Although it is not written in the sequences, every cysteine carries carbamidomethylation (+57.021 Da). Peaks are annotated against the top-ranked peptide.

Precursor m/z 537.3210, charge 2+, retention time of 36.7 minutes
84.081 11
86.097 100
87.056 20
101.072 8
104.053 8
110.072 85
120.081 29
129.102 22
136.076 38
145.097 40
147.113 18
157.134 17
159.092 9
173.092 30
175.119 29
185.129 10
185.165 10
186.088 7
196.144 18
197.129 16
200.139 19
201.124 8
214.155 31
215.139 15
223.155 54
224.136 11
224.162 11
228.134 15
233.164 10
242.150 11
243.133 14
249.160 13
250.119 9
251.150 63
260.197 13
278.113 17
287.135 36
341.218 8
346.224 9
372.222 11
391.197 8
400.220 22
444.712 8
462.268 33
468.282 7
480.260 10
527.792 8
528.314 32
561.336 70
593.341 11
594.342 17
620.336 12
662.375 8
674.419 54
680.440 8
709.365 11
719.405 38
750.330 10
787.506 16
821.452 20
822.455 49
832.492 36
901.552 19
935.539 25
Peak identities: 175.119 = y1, 462.268 = y4, 719.405 = y7, 832.492 = y8, 242.150 = b2, 101.072 = a1, 214.155 = a2, 528.314 = parent-18(2+), 86.097 = immonium L/I
Call: QIIGSISISR
Match confidence: almost certain
Mods: none | Formula: C46H84N14O15 | Precursor mass error: +3.2 ppm | Matched intensity: 22% | Cleavages seen: 4 of 9 | Taxon: Psylliodes chrysocephalus | Neutral mass: 1072.627 Da | Order not shown by the fragments: Q1-I2, G4-I6, S7-S9

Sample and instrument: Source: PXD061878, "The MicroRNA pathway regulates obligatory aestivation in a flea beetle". The sample under study is from Psylliodes chrysocephalus. The study asks whether the microRNA pathway regulates obligatory summer dormancy (aestivation) in the cabbage stem flea beetle. Female adults fed dsRNA against Dicer-1 and Drosha, or control dsRNA against GFP, were sampled before aestivation (5 days) and during aestivation (15 days), with controls also at 30 days. Whole-body proteomes were compared by label-free quantification. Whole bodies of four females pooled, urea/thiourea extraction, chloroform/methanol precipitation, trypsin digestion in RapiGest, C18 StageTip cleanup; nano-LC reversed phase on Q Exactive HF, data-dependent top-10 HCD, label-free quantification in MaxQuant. Cleavage enzyme: trypsin. Peptides were fragmented with HCD.